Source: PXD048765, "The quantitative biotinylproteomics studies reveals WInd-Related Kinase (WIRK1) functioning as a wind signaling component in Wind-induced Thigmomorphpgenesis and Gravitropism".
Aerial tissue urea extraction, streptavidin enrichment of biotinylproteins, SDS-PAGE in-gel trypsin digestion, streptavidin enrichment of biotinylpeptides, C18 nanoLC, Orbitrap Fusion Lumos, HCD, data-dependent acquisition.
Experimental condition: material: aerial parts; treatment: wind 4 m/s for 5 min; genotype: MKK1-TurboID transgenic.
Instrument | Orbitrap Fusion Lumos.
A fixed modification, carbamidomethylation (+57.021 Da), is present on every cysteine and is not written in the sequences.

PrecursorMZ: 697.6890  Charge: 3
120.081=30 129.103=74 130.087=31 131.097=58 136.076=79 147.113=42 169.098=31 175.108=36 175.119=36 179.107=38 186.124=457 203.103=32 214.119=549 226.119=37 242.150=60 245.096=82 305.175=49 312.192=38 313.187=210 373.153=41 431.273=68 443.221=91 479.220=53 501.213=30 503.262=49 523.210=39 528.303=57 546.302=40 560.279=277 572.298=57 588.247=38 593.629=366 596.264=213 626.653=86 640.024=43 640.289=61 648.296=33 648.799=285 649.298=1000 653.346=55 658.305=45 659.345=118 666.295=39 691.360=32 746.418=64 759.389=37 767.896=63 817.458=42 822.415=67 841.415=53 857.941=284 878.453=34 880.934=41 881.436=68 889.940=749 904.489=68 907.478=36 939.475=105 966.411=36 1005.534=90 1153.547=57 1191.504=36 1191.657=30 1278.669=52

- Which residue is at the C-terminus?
  Arginine (R).

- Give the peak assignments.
  m/z 889.940: y16 2+
m/z 214.119: b2
m/z 186.124: a2
m/z 593.629: y16 3+
m/z 857.941: y16-CH4SO 2+
m/z 313.187: b3
m/z 939.475: y17 2+
m/z 1005.534: y9
m/z 626.653: y17 3+
m/z 245.096: internal-PM(+15.99)
m/z 881.436: y16-NH3 2+
m/z 431.273: y3
m/z 904.489: y8
m/z 746.418: y6
m/z 767.896: y14 2+
m/z 841.415: y15 2+
m/z 1278.669: y12
m/z 817.458: y7
m/z 880.934: y16-H2O 2+
m/z 373.153: internal-PM(+15.99)Q
m/z 546.302: y4
m/z 588.247: internal-PM(+15.99)QQS
m/z 759.389: y14-NH3 2+
m/z 175.119: y1
m/z 907.478: y17-CH4SO 2+
m/z 501.213: internal-PM(+15.99)QQ

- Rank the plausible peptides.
  NVVPM(+15.99)QQSSVTSASLDKQR
Match confidence: high
Lower-ranked matches: none